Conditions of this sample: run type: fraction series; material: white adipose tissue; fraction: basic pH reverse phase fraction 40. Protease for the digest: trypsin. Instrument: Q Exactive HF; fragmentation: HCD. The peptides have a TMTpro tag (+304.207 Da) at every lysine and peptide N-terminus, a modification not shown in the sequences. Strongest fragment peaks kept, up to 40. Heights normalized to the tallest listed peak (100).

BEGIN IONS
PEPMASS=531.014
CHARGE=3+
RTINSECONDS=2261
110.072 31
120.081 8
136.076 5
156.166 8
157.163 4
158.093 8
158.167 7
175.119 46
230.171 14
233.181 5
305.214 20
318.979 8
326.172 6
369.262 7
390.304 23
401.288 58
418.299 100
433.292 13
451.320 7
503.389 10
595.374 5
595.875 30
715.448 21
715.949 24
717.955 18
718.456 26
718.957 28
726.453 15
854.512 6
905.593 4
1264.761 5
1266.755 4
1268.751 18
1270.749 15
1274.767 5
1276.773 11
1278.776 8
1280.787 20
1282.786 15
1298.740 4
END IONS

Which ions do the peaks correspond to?
| m/z | ion |
|---|---|
| 175.119 | y(1) |
| 401.288 | y(3) |
| 726.453 | y(6) |
| 854.512 | y(7) |
| 369.262 | b(1)++ |
| 433.292 | b(2)++ |
| 595.875 | b(5)++ |
| 158.093 | y(1)-NH3 |
| 326.172 | int(PLD) |
| 305.214 | intact tag |

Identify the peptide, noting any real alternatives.
KQPLDLIR (good)